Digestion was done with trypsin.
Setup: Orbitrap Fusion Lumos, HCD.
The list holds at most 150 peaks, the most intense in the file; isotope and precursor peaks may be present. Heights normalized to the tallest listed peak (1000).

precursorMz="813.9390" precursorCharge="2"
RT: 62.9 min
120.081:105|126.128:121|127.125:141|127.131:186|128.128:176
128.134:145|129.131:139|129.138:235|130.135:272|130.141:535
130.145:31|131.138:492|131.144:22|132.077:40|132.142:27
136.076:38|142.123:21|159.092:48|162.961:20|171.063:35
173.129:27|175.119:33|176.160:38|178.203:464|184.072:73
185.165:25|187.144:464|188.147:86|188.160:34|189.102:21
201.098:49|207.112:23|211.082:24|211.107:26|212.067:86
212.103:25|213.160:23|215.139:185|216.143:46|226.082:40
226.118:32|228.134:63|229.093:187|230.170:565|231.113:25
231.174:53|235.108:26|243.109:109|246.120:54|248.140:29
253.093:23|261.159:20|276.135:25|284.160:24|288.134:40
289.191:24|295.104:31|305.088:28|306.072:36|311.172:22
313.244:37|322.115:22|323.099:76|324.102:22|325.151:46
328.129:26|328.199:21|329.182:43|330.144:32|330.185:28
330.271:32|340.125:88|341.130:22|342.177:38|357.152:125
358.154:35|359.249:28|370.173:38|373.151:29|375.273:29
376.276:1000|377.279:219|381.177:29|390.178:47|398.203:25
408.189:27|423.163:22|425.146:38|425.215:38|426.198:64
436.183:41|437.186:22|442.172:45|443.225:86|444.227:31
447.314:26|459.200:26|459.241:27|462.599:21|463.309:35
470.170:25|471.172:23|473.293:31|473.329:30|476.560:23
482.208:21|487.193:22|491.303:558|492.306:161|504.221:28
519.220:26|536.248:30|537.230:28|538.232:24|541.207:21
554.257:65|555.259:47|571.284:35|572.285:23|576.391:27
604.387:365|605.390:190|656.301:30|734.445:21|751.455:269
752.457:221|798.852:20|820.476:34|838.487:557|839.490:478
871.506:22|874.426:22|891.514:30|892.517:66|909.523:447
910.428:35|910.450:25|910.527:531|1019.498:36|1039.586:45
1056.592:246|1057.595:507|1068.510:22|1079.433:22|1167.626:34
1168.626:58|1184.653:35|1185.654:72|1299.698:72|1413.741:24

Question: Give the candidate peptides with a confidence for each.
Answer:
#1 TLNNQFASFIDK[+229.1629]	0.99

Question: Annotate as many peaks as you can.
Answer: [(120.081, "immonium F"), (126.128, "reporter"), (127.125, "reporter"), (127.131, "reporter"), (128.128, "reporter"), (128.134, "reporter"), (129.131, "reporter"), (129.138, "reporter"), (130.135, "reporter"), (130.141, "reporter"), (130.145, "reporter"), (131.138, "reporter"), (131.144, "reporter"), (132.142, "reporter M+1"), (187.144, "a2"), (188.147, "a2 M+1"), (201.098, "int(NN-CO)"), (207.112, "int(SF-CO)"), (215.139, "b2"), (216.143, "b2 M+1"), (228.134, "int(LN)"), (229.093, "int(NN)"), (230.170, "tag ion"), (231.174, "tag ion M+1"), (235.108, "int(SF)"), (243.109, "int(NQ)"), (248.140, "int(QF-CO)"), (261.159, "int(FI)"), (276.135, "int(QF)"), (311.172, "b3-H2O"), (329.182, "b3"), (342.177, "int(LNN)"), (357.152, "int(NNQ)"), (358.154, "int(NNQ) M+1"), (359.249, "y1-NH3"), (376.276, "y1"), (377.279, "y1 M+1"), (390.178, "int(NQF)"), (425.215, "b4-H2O"), (426.198, "b4-NH3"), (443.225, "b4"), (444.227, "b4 M+1"), (473.293, "y2-H2O"), (491.303, "y2"), (492.306, "y2 M+1"), (504.221, "int(NNQF)"), (554.257, "b5-NH3"), (555.259, "b5-NH3 M+1"), (571.284, "b5"), (572.285, "b5 M+1"), (604.387, "y3"), (605.390, "y3 M+1"), (751.455, "y4"), (752.457, "y4 M+1"), (820.476, "y5-H2O"), (838.487, "y5"), (839.490, "y5 M+1"), (891.514, "y6-H2O"), (909.523, "y6"), (1056.592, "y7"), (1167.626, "y8-NH3"), (1184.653, "y8")]